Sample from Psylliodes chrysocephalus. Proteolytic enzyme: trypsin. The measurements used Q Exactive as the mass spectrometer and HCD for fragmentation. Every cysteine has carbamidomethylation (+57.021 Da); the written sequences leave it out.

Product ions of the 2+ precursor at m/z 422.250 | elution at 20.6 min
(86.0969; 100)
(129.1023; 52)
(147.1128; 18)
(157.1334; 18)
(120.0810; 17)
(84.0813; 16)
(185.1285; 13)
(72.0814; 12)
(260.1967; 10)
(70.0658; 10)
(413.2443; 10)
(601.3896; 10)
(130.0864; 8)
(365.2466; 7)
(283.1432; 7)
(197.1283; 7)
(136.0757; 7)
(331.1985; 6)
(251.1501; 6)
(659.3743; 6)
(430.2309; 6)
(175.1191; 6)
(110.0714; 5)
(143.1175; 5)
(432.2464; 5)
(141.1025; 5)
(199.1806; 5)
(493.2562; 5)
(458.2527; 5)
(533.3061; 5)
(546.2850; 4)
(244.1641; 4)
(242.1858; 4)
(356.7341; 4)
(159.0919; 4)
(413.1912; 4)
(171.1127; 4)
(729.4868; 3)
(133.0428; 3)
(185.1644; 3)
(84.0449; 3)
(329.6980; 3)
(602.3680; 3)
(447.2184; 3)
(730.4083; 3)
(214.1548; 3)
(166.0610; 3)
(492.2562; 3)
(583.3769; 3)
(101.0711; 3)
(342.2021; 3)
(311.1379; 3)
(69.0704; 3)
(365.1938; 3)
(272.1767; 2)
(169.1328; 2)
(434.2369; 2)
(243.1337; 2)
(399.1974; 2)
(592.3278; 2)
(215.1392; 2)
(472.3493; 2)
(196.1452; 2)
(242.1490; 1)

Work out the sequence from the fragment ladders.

Precursor at m/z 422.250 and 2+, hence neutral mass 842.485 Da.

y-ion series, C-terminus onward, starting at 19.018 (water plus a proton):
y1 147.1128: +128.0950 = K
y 447.2184: +300.1056 = a gap that may be H + Y, or N + W (this step gives no order)
y 546.2850: +99.0666 = V
y 659.3743: +113.0893 = L/I
y 730.4083: +71.0340 = A
MH+ - last y ion: 113.08 = L/I

These steps get as far as LALV[300.1056]K, leaving the gaps open. Leu and Ile weigh the same, so both are written L.

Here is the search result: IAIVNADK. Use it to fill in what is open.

NAD weighs 300.107, for the gap of 300.1056.
Whole peptide: calculated 842.486 Da, measured 842.485.

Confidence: 99%
Annotation: 72.0814 (imm V), 84.0813 (imm K-NH3), 86.0969 (imm L/I), 129.1023 (y1-H2O), 130.0864 (y1-NH3), 147.1128 (y1), 157.1334 (a2), 185.1285 (b2), 413.2443 (precursor-H2O^2), 447.2184 (y4), 546.2850 (y5), 659.3743 (y6), 730.4083 (y7)